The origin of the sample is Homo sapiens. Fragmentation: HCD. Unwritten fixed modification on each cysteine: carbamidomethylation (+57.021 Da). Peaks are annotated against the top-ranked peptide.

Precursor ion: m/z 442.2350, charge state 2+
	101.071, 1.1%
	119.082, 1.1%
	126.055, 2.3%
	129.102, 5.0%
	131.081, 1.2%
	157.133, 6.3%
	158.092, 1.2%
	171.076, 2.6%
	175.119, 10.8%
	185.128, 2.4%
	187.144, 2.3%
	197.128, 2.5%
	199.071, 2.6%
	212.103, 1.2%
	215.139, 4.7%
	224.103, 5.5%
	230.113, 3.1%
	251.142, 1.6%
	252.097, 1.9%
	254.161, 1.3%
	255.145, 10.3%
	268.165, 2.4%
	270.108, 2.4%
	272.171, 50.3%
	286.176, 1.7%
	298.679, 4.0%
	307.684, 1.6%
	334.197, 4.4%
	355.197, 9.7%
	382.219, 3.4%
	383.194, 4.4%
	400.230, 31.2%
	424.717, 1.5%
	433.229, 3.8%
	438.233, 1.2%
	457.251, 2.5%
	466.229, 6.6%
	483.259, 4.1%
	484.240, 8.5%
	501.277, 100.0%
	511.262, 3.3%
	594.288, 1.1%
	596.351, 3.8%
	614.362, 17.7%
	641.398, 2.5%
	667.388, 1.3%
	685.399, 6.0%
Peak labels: 175.119 is y1 +R | 272.171 is y2 +P | 400.230 is y3 +Q | 501.277 is y4 +T | 251.142 is y4++ | 614.362 is y5 +L | 307.684 is y5++ | 685.399 is y6 +A | 199.071 is b2 +[Gln->pyro-Glu]-QS | 270.108 is b3 +A | 383.194 is b4 +L | 484.240 is b5 +T | 158.092 is y1-NH3 | 254.161 is y2-H2O | 255.145 is y2-NH3 | 382.219 is y3-H2O | 596.351 is y5-H2O | 298.679 is y5-H2O++ | 667.388 is y6-H2O | 334.197 is y6-H2O++ | 252.097 is b3-H2O | 466.229 is b5-H2O | 594.288 is b6-H2O | 171.076 is a2 | 355.197 is a4 | 433.229 is precursor-H2O++ | 157.133 is int. AL-CO | 185.128 is int. AL | 187.144 is int. LT-CO | 197.128 is int. LT-H2O | 212.103 is int. TQ-H2O | 215.139 is int. LT | 230.113 is int. TQ | 268.165 is int. ALT-H2O | 286.176 is int. ALT | 101.071 is immonium Q
Putative peptide: [Gln->pyro-Glu]-QSALTQPR, high
Formula: C37H62N12O13
Theoretical neutral mass: 882.4559 Da
Explained intensity: 91%
Bonds covered: 6 of 7
Species: Homo sapiens
Measured neutral mass: 882.455 Da
Order not shown by the fragments: Q1-S2